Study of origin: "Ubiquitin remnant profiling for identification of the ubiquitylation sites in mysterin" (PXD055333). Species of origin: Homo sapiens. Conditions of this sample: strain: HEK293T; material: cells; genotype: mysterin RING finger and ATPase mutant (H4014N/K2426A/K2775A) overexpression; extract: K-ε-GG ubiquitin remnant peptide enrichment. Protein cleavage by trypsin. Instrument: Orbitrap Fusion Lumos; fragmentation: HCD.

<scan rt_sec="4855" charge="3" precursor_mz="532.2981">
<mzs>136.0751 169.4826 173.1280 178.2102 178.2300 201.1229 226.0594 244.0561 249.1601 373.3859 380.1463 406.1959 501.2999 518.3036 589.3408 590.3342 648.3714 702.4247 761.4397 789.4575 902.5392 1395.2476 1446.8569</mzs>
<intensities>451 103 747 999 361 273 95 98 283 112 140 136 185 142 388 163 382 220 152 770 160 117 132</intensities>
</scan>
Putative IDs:
1. SLLTDYISLAK[GG]TR (prob. 0.99)
Formula: C70H119N19O23
Calculated mass: 1593.8726 Da
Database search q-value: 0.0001
Observed mass: 1593.872 Da
Peaks accounted for:
m/z 136.08: imm(Y)
m/z 173.13: a2
m/z 201.12: b2
m/z 380.15: internal TDY
m/z 518.30: y3
m/z 589.34: y4
m/z 702.42: y5
m/z 789.46: y6
m/z 902.54: y7